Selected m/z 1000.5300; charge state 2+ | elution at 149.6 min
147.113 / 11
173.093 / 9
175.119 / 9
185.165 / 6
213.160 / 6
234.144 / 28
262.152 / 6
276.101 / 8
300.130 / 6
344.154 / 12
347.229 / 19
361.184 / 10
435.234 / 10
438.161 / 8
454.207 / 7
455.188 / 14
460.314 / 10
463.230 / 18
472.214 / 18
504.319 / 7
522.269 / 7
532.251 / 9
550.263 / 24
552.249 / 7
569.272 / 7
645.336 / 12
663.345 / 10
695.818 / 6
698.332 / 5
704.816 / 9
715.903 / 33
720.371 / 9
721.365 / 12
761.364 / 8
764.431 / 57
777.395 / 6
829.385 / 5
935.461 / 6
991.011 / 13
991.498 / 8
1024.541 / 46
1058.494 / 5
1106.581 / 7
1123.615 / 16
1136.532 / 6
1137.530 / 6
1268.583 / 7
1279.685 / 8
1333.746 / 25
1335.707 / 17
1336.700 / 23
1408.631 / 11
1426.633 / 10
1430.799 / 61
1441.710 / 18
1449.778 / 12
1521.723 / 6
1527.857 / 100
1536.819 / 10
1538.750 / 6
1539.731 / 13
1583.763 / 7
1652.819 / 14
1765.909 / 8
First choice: ATGNQPPPLVGTYNTLLSR isolated at M+1, highly likely, 90%
PTMs: none | Share of listed intensity explained: 50% | Cleavages seen: 9 of 18 | Stretches of unproven order: A1-T2, G3-N4, P8-L9, G11-L17
Fragment matches: 173.093 is b2; 175.119 is y1; 185.165 is int. LV-CO; 213.160 is int. LV; 262.152 is y2; 300.130 is int. GNQ; 344.154 is b4; 454.207 is b5-H2O; 455.188 is b5-NH3; 472.214 is b5; 504.319 is int. PPPLV; 552.249 is b6-NH3; 569.272 is b6; 715.903 is y13++; 764.431 is y14++; 1024.541 is y9; 1106.581 is y10-NH3; 1123.615 is y10; 1333.746 is y12; 1430.799 is y13; 1527.857 is y14

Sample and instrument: Organism of origin: Homo sapiens. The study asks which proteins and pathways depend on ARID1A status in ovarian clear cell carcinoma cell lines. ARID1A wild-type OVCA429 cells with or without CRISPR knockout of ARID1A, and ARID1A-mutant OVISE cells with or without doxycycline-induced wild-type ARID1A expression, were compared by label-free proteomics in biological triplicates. Sample details: strain: OVISE; material: cultured cells; genotype: ARID1A mutant with tet-inducible wild-type ARID1A; treatment: doxycycline (ARID1A induction); dose: 1 µg/ml; time: 96 h; medium: RPMI 1640 with 10% fetal calf serum. Enzyme used for proteolysis: trypsin. Acquired with HCD fragmentation.